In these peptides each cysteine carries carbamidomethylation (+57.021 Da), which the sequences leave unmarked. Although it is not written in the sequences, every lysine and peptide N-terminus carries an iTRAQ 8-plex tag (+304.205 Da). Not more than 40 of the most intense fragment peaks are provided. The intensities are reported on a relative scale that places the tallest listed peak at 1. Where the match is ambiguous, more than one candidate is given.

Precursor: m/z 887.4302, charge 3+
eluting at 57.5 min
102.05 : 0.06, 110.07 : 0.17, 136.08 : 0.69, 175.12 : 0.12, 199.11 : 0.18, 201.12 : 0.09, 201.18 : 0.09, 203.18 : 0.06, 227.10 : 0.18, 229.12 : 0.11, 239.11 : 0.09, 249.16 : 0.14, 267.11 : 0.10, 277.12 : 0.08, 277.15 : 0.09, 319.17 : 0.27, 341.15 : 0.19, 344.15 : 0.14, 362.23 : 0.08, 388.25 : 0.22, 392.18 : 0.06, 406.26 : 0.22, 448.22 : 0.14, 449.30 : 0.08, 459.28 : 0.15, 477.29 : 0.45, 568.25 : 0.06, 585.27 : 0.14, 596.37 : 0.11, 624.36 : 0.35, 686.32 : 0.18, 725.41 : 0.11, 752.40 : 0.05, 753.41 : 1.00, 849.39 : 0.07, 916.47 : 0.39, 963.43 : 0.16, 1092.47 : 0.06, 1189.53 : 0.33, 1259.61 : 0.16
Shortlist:
1. TAFEYLDDIVPENYTHEGSR (99%)
Molecular formula: C111[13C]7H174N29[15N]O40 | Matched intensity: 93% | Cleavages seen: 15 of 19 | Neutral mass: 2659.269 Da | Stretches of unproven order: L6-D8, I9-V10, G18-S19
Ion assignments:
102.05 : 0.06 (Imm-E), 110.07 : 0.17 (Imm-H), 136.08 : 0.69 (Imm-Y), 175.12 : 0.12 (y1), 199.11 : 0.18 (int. PE-28), 201.12 : 0.09 (int. LD-28), 201.18 : 0.09 (unassigned), 203.18 : 0.06 (unassigned), 227.10 : 0.18 (int. PE), 229.12 : 0.11 (int. LD), 239.11 : 0.09 (int. TH), 249.16 : 0.14 (int. YL-28), 267.11 : 0.10 (int. HE), 277.12 : 0.08 (int. FE), 277.15 : 0.09 (int. YL), 319.17 : 0.27 (y3), 341.15 : 0.19 (int. PEN), 344.15 : 0.14 (int. LDD), 362.23 : 0.08 (unassigned), 388.25 : 0.22 (unassigned), 392.18 : 0.06 (int. YLD), 406.26 : 0.22 (b1), 448.22 : 0.14 (y4), 449.30 : 0.08 (a2), 459.28 : 0.15 (b2-18), 477.29 : 0.45 (b2), 568.25 : 0.06 (y5-17), 585.27 : 0.14 (y5), 596.37 : 0.11 (a3), 624.36 : 0.35 (b3), 686.32 : 0.18 (y6), 725.41 : 0.11 (a4), 752.40 : 0.05 (unassigned), 753.41 : 1.00 (b4), 849.39 : 0.07 (y7), 916.47 : 0.39 (b5), 963.43 : 0.16 (y8), 1092.47 : 0.06 (y9), 1189.53 : 0.33 (y10), 1259.61 : 0.16 (b8)

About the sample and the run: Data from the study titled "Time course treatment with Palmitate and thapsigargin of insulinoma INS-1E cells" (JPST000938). The sample was taken from Rattus rattus. The sample: material: INS-1E insulinoma cells; strain: INS-1E. Proteolysis: trypsin. Instrument used: LTQ Orbitrap Velos. Fragmentation used: HCD.